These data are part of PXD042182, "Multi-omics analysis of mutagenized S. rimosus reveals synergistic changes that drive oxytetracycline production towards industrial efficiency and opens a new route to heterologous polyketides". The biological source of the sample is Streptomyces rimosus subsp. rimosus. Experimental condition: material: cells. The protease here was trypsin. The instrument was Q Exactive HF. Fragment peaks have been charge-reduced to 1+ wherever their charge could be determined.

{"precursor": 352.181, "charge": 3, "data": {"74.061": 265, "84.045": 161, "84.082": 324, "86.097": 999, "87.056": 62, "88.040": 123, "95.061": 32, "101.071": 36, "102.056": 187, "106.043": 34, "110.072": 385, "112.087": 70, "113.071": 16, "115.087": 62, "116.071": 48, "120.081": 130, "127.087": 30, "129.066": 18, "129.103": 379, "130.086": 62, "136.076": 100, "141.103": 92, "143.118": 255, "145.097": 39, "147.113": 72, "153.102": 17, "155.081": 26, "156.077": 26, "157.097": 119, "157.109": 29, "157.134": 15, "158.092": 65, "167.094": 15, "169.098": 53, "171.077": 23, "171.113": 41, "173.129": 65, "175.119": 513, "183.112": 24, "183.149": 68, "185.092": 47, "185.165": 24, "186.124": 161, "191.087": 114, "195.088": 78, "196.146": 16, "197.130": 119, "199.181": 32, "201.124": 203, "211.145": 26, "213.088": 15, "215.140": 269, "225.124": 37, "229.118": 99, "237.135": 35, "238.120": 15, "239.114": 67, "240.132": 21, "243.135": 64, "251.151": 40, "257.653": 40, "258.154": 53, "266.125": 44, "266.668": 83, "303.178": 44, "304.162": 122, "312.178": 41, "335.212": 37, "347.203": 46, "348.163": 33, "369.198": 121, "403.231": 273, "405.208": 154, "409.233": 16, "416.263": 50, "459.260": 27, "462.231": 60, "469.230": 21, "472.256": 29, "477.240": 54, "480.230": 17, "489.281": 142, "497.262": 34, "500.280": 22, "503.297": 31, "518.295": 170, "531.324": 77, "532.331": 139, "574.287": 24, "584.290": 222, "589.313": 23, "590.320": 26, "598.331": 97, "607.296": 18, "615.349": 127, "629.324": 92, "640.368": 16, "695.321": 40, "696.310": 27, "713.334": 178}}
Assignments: 175.119 [y1]; 312.178 [y2]; 369.198 [y3]; 497.262 [y4]; 584.290 [y5]; 713.334 [y6]; 229.118 [b2]; 157.109 [y1-18]; 158.092 [y1-17]; 480.230 [y4-17]; 695.321 [y6-18]; 696.310 [y6-17]; 348.163 [y6-18^2+]; 469.230 [y8-18^2+]; 201.124 [a2]; 84.045 [imm. E-18]; 86.097 [imm. L/I]; 101.071 [imm. Q]; 102.056 [imm. E]; 110.072 [imm. H]; 112.087 [imm. R-17]
Potential peptides:
1) VELESQGHR [0.99]
Bonds covered: 7 of 8
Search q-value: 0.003
Observed mass: 1053.521 Da
Residues the ladder does not order: V1-E2